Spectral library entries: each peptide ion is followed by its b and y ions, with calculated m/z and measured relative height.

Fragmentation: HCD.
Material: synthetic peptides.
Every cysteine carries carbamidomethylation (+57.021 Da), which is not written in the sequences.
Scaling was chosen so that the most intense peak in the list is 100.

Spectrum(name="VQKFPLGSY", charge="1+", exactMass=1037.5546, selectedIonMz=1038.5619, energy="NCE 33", peaks=[
    (182.081,6,"y1"),
    (228.134,40,"b2"),
    (269.113,3,"y2"),
    (326.135,6,"y3"),
    (356.229,16,"b3"),
    (439.219,6,"y4"),
    (503.298,84,"b4"),
    (536.271,100,"y5"),
    (600.350,4,"b5"),
    (683.340,33,"y6"),
    (713.434,4,"b6"),
    (770.456,3,"b7"),
    (811.435,15,"y7"),
    (857.488,3,"b8")
])

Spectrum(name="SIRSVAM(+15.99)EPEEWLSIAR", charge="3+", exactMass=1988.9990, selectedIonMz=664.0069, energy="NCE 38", peaks=[
    (175.119,100,"y1"),
    (201.123,52,"b2"),
    (246.156,17,"y2"),
    (272.166,12,"b5^2"),
    (359.240,19,"y3"),
    (381.202,21,"b7^2"),
    (445.724,8,"b8^2"),
    (446.272,79,"y4"),
    (543.325,20,"b5"),
    (559.356,67,"y5"),
    (614.362,74,"b6"),
    (745.436,66,"y6"),
    (761.397,34,"b7"),
    (874.478,48,"y7"),
    (890.440,56,"b8"),
    (1003.521,32,"y8"),
    (1100.573,57,"y9"),
    (1245.578,12,"b11")
])

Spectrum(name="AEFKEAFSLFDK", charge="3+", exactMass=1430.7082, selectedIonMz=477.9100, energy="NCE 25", peaks=[
    (147.113,15,"y1"),
    (201.087,39,"b2"),
    (261.650,5,"y4^2"),
    (262.140,11,"y2"),
    (305.166,7,"y5^2"),
    (338.669,4,"b6^2"),
    (378.700,4,"y6^2"),
    (409.208,49,"y3"),
    (412.203,2,"b7^2"),
    (455.719,3,"b8^2"),
    (476.250,9,"b4"),
    (522.292,28,"y4"),
    (542.787,14,"y9^2"),
    (605.293,4,"b5"),
    (609.324,63,"y5"),
    (616.322,100,"y10^2"),
    (676.330,36,"b6"),
    (680.843,19,"y11^2"),
    (756.393,15,"y6"),
    (823.398,11,"b7"),
    (827.430,9,"y7"),
    (910.430,8,"b8"),
    (956.472,20,"y8")
])

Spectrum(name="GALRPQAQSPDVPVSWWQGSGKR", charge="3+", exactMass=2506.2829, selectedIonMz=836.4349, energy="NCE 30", peaks=[
    (175.119,16,"y1"),
    (242.150,3,"b3"),
    (347.703,3,"b7^2"),
    (360.235,5,"y3"),
    (398.251,14,"b4"),
    (409.717,6,"y7^2"),
    (411.733,9,"b8^2"),
    (455.249,28,"b9^2"),
    (502.757,6,"y8^2"),
    (503.775,3,"b10^2"),
    (504.289,26,"y5"),
    (546.273,22,"y9^2"),
    (561.289,20,"b11^2"),
    (595.807,3,"y10^2"),
    (610.823,22,"b12^2"),
    (623.362,10,"b6"),
    (632.347,38,"y6"),
    (644.333,100,"y11^2"),
    (659.349,14,"b13^2"),
    (693.867,16,"y12^2"),
    (708.883,5,"b14^2"),
    (752.399,4,"b15^2"),
    (799.907,11,"y14^2"),
    (818.427,54,"y7"),
    (822.458,36,"b8"),
    (843.423,4,"y15^2"),
    (909.490,52,"b9"),
    (938.479,3,"b17^2"),
    (1004.506,35,"y8"),
    (1074.535,4,"b20^2"),
    (1091.538,66,"y9"),
    (1121.570,93,"b11"),
    (1190.607,22,"y10"),
    (1220.638,81,"b12"),
    (1287.659,98,"y11"),
    (1386.728,3,"y12"),
    (1416.759,7,"b14"),
    (1503.791,6,"b15"),
    (1598.807,3,"y14")
])

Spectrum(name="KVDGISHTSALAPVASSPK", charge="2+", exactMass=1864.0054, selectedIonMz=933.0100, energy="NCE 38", peaks=[
    (147.113,19,"y1"),
    (244.166,100,"y2"),
    (331.198,27,"y3"),
    (343.198,6,"b3"),
    (418.230,19,"y4"),
    (489.267,22,"y5"),
    (498.759,10,"b10^2"),
    (513.303,5,"b5"),
    (555.301,5,"b11^2"),
    (590.820,13,"b12^2"),
    (600.335,3,"b6"),
    (639.346,4,"b13^2"),
    (685.388,48,"y7"),
    (737.394,12,"b7"),
    (756.425,12,"y8"),
    (838.442,15,"b8"),
    (940.546,5,"y10"),
    (996.511,10,"b10"),
    (1027.578,16,"y11"),
    (1109.595,16,"b11"),
    (1128.626,16,"y12"),
    (1180.632,38,"b12"),
    (1265.685,6,"y13"),
    (1352.717,4,"y14")
])

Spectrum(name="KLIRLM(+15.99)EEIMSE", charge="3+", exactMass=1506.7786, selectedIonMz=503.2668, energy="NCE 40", peaks=[
    (148.060,100,"y1"),
    (235.092,63,"y2"),
    (242.186,7,"b2"),
    (355.270,2,"b3"),
    (386.249,4,"b6^2"),
    (450.770,11,"b7^2"),
    (511.371,2,"b4"),
    (515.292,39,"b8^2"),
    (571.834,8,"b9^2"),
    (624.456,3,"b5"),
    (771.491,3,"b6"),
    (900.534,4,"b7"),
    (1029.576,22,"b8"),
    (1142.660,5,"b9")
])

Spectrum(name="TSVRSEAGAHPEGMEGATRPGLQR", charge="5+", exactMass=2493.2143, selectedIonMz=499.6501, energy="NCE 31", peaks=[
    (175.119,7,"y1"),
    (189.087,15,"b2"),
    (285.672,2,"y5^2"),
    (414.246,7,"y7^2"),
    (449.764,9,"y8^2"),
    (478.275,58,"y9^2"),
    (498.746,4,"b10^2"),
    (500.253,100,"y14^3"),
    (542.797,24,"y10^2"),
    (545.939,9,"y15^3"),
    (547.273,7,"b11^2"),
    (570.336,10,"y5"),
    (588.625,11,"y17^3"),
    (608.317,3,"y11^2"),
    (611.794,4,"b12^2"),
    (612.304,20,"y18^3"),
    (636.828,37,"y12^2"),
    (640.305,21,"b13^2"),
    (642.302,3,"b19^3"),
    (655.318,2,"y19^3"),
    (660.331,4,"b6"),
    (684.329,8,"y20^3"),
    (701.349,20,"y13^2"),
    (705.825,10,"b14^2"),
    (749.875,85,"y14^2"),
    (859.427,10,"b9"),
    (996.486,3,"b10")
])

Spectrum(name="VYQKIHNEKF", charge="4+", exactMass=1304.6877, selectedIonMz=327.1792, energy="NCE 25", peaks=[
    (166.086,25,"y1"),
    (294.181,11,"y2"),
    (337.666,7,"y5^2"),
    (391.198,28,"b3"),
    (394.208,6,"y6^2"),
    (402.880,100,"y9^3"),
    (458.256,39,"y7^2"),
    (522.285,16,"y8^2"),
    (537.267,11,"y4"),
    (674.326,10,"y5"),
    (787.410,7,"y6")
])

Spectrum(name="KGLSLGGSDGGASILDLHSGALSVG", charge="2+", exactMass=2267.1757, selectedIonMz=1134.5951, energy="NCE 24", peaks=[
    (299.208,3,"b3"),
    (386.240,3,"b4"),
    (499.324,15,"b5"),
    (556.345,6,"b6"),
    (590.314,15,"y7"),
    (591.330,4,"y12^2"),
    (613.367,5,"b7"),
    (727.373,26,"y8"),
    (815.426,48,"b9"),
    (839.942,16,"b18^2"),
    (840.457,63,"y9"),
    (883.458,29,"b19^2"),
    (911.968,14,"b20^2"),
    (947.487,47,"b21^2"),
    (955.484,13,"y10"),
    (1000.506,5,"b12"),
    (1004.029,100,"b22^2"),
    (1047.545,45,"b23^2"),
    (1068.568,11,"y11"),
    (1070.548,19,"y24^2"),
    (1087.538,5,"b13"),
    (1097.079,78,"b24^2"),
    (1200.622,6,"b14"),
    (1268.684,6,"y13"),
    (1313.706,10,"b15"),
    (1428.733,18,"b16"),
    (1453.765,10,"y16")
])

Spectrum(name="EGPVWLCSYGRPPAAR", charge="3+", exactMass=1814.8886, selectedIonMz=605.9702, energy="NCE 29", peaks=[
    (175.119,3,"y1"),
    (187.071,1,"b2"),
    (246.156,1,"y2"),
    (284.124,2,"b3"),
    (334.204,1,"y6^2"),
    (362.714,2,"y7^2"),
    (383.193,3,"b4"),
    (414.246,1,"y4"),
    (444.246,2,"y8^2"),
    (487.762,6,"y9^2"),
    (511.299,5,"y5"),
    (567.777,39,"y10^2"),
    (569.272,2,"b5"),
    (624.319,79,"y11^2"),
    (682.356,1,"b6"),
    (717.359,100,"y12^2"),
    (766.893,13,"y13^2"),
    (815.420,6,"y14^2"),
    (843.930,2,"y15^2")
])

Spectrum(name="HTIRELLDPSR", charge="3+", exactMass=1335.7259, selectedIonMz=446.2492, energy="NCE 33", peaks=[
    (175.119,16,"y1"),
    (180.106,2,"y3^2"),
    (237.619,1,"y4^2"),
    (239.114,7,"b2"),
    (254.653,1,"b4^2"),
    (262.151,2,"y2"),
    (319.174,4,"b5^2"),
    (352.198,1,"b3"),
    (359.204,100,"y3"),
    (375.716,5,"b6^2"),
    (432.259,3,"b7^2"),
    (474.231,6,"y4"),
    (489.772,15,"b8^2"),
    (493.275,1,"y8^2"),
    (508.299,1,"b4"),
    (549.817,11,"y9^2"),
    (581.814,1,"b10^2"),
    (587.315,4,"y5"),
    (600.341,30,"y10^2"),
    (637.342,1,"b5"),
    (700.399,2,"y6"),
    (750.426,2,"b6"),
    (829.441,2,"y7"),
    (863.510,1,"b7"),
    (978.537,2,"b8")
])

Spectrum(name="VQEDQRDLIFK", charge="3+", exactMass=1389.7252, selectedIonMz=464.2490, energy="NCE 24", peaks=[
    (147.113,6,"y1"),
    (228.134,19,"b2"),
    (294.181,9,"y2"),
    (357.177,1,"b3"),
    (396.242,1,"y6^2"),
    (407.265,1,"y3"),
    (460.272,48,"y7^2"),
    (472.204,7,"b4"),
    (492.741,1,"b8^2"),
    (517.785,7,"y8^2"),
    (520.349,2,"y4"),
    (549.283,1,"b9^2"),
    (582.306,100,"y9^2"),
    (646.336,90,"y10^2"),
    (919.536,1,"y7"),
    (984.474,1,"b8"),
    (1097.559,1,"b9")
])